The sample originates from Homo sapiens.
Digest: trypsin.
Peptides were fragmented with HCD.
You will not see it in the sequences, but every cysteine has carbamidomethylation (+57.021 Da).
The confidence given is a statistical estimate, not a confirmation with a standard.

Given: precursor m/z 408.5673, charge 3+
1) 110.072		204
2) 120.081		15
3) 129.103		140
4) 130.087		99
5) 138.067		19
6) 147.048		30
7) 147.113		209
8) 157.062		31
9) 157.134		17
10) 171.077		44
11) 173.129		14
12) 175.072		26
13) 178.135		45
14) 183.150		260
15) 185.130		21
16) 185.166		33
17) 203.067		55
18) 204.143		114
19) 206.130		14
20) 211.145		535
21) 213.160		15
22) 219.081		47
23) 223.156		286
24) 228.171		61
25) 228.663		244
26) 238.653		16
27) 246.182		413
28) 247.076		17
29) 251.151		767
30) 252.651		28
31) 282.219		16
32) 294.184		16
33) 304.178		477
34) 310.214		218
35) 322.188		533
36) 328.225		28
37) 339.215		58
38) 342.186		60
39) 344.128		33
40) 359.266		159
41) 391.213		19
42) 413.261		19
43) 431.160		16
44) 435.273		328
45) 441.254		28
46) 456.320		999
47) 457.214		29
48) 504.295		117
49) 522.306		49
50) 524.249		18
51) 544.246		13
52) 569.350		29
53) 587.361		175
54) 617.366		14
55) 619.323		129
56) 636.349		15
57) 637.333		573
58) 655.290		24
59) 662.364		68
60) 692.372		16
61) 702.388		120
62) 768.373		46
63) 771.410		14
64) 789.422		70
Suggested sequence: HLAISN[Deamidated]MPLVK
Reliability: firm
Mods: deamidation on N6 | Formula: C55H94N14O15S | Precursor error: +4.6 ppm | Backbone bonds with an ion: 9 of 10 | Neutral mass: 1222.680 Da | Residues the ladder does not order: H1-L2
What each peak is:
y4+	456.32
b2+	251.15
b6+	637.33
PL internal	211.15
b3+	322.19
b3-H2O+	304.18
y2+	246.18
b4+	435.27
a2+	223.16
PL-CO internal	183.15
y4++	228.66
PLV internal	310.21
y1+	147.11
imm. H	110.07
y5+	587.36
y3+	359.27
y1-H2O+	129.10
b6-H2O+	619.32
y6+	702.39
b5-H2O+	504.30
y1-NH3+	130.09
y7+	789.42
y2-H2O+	228.17
MPL internal	342.19
SN[Deamidated] internal	203.07
b5+	522.31
N[Deamidated]M-CO internal	219.08
b7+	768.37
N[Deamidated]MP internal	344.13
LV-CO internal	185.17
N[Deamidated]MPL internal	457.21
MPLV internal	441.25
b5-H2O++	252.65
SN[Deamidated]-CO internal	175.07
LA internal	185.13
N[Deamidated]M internal	247.08
LA-CO internal	157.13
SN[Deamidated]MP internal	431.16
y5++	294.18
LV internal	213.16
y7-H2O+	771.41